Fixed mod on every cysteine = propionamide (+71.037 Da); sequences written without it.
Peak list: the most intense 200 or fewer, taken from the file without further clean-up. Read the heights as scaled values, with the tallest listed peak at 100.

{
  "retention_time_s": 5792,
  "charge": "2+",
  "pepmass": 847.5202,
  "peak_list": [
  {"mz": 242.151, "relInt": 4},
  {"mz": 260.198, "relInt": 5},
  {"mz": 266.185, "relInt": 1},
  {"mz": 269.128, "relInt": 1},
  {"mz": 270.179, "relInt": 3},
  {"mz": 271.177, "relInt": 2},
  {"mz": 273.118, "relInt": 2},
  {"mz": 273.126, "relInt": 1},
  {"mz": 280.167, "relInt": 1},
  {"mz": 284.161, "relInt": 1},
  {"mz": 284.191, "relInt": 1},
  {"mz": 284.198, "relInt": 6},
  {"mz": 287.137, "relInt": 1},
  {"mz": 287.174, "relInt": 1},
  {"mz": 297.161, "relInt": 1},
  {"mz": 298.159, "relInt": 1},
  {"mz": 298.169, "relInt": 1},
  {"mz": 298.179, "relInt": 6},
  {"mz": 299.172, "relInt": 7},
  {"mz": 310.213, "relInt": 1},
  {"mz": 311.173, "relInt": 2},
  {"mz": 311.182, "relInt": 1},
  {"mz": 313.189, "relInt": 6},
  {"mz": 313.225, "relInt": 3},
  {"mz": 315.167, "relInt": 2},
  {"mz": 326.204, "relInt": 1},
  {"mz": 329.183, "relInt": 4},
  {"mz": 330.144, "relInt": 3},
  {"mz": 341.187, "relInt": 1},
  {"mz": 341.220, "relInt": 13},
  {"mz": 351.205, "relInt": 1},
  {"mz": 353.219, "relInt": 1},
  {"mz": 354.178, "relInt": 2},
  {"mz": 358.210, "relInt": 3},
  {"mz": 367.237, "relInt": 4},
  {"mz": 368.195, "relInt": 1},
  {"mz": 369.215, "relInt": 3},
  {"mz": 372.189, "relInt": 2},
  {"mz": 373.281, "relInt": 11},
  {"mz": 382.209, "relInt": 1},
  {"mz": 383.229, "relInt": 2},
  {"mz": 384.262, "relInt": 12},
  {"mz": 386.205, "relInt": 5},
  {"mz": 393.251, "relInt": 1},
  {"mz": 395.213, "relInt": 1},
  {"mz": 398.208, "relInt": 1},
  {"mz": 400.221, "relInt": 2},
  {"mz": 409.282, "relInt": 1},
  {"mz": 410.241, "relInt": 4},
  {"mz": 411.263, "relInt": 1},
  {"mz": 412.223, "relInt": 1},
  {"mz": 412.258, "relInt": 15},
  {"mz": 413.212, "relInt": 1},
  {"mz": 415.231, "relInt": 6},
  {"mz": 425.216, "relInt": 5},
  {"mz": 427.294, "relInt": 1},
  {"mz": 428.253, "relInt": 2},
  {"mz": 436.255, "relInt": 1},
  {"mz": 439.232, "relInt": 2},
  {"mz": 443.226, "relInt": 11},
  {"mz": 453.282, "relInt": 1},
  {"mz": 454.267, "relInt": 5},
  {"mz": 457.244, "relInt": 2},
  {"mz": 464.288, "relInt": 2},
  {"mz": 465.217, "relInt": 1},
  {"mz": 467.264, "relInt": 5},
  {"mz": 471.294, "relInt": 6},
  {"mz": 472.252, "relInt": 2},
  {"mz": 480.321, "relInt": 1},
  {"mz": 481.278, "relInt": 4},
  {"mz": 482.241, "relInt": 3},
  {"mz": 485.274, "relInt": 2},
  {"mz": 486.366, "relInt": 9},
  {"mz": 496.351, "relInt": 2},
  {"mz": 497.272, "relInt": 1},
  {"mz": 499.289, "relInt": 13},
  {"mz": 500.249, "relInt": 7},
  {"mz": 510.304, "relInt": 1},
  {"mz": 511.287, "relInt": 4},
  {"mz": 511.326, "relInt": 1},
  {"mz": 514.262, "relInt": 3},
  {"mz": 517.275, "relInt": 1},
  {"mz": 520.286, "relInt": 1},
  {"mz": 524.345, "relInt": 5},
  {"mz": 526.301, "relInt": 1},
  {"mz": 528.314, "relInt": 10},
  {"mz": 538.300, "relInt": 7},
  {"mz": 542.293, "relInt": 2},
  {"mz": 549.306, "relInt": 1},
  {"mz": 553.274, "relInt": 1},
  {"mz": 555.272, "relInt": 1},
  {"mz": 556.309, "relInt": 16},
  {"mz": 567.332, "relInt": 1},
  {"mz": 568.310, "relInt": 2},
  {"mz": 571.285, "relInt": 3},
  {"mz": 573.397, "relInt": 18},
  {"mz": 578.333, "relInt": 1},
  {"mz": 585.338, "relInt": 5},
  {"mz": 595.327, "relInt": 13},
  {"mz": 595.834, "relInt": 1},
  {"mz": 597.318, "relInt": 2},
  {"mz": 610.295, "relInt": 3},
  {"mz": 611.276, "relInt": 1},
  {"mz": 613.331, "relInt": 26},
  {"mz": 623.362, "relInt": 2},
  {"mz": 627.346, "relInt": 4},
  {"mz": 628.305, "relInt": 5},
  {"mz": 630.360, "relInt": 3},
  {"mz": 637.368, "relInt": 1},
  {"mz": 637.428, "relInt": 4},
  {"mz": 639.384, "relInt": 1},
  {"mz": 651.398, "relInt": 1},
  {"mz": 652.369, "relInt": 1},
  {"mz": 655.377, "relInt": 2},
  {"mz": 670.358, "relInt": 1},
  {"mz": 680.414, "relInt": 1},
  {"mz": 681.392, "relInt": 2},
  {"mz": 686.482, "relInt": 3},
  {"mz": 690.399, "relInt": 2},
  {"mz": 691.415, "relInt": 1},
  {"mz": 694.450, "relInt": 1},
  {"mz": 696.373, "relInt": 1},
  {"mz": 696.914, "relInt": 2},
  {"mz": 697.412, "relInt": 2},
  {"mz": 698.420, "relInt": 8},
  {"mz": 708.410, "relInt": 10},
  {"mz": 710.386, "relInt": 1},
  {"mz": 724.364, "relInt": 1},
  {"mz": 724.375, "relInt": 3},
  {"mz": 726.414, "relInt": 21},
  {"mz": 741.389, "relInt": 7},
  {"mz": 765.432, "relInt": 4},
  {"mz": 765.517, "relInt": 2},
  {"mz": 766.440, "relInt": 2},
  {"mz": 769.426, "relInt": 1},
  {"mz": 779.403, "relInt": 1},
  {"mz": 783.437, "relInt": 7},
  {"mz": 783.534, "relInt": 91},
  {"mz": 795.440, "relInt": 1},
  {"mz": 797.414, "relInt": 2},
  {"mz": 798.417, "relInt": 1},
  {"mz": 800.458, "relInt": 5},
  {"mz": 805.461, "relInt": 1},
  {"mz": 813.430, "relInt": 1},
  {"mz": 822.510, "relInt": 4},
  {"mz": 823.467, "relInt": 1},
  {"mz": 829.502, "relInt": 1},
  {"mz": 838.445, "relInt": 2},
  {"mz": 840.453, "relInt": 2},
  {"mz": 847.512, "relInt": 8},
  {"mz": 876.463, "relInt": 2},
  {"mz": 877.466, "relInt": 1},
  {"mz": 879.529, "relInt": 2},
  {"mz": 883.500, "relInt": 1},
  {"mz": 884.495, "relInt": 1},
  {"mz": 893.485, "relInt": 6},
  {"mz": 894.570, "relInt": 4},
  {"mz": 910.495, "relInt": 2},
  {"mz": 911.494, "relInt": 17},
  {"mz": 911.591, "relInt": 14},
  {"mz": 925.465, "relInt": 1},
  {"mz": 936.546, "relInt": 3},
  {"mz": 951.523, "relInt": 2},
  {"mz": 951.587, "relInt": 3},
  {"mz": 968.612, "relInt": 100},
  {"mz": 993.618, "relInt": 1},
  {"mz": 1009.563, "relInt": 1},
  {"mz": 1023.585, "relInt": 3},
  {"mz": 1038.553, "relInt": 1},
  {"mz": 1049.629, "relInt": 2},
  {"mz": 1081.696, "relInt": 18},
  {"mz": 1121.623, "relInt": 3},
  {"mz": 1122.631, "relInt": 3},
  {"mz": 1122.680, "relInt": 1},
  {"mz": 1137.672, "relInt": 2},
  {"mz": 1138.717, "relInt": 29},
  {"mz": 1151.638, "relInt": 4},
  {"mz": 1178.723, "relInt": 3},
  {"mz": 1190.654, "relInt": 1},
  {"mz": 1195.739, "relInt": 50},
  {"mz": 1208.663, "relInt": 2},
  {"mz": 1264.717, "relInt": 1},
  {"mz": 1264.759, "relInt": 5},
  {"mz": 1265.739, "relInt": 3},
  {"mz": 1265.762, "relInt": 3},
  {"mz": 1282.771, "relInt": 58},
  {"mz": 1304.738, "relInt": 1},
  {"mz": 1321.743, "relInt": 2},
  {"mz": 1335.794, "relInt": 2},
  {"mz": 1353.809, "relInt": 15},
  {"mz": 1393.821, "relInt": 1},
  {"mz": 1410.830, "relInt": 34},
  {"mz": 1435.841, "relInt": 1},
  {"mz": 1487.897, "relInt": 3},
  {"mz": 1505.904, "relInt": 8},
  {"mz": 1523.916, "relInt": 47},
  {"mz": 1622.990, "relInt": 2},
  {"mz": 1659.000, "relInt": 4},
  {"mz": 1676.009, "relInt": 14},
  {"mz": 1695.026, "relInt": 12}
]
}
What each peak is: 266.185 is b3-H2O, 284.191 is int IVA, 284.198 is b3, 412.258 is b4, 511.326 is b5, 696.914 is y13-H2O++, 697.412 is y13-NH3++, 708.410 is b7-H2O, 726.414 is b7, 847.512 is p++, 951.587 is y9-NH3, 968.612 is y9, 1264.759 is y12-H2O, 1265.739 is y12-NH3, 1265.762 is y12-H2O isotope, 1282.771 is y12, 1335.794 is b13, 1393.821 is y13-NH3, 1410.830 is y13, 1505.904 is y14-H2O, 1523.916 is y14, 1622.990 is y15
Call: AVIQVSQIVARGLIAR
Match confidence: 75%
Other contenders: AVIQSVQIVARGLIAR (15%)
The order of two neighbouring residues is in doubt.
Precursor neutral mass: 1693.026 Da

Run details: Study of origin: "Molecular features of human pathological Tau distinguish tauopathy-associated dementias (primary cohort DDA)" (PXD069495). The sample comes from Homo sapiens. Sample conditions: material: cerebral cortex; clinical group: Alzheimer disease; extract: sarkosyl-insoluble fraction. Peptides were generated by digestion with trypsin. The spectra were recorded on timsTOF Pro.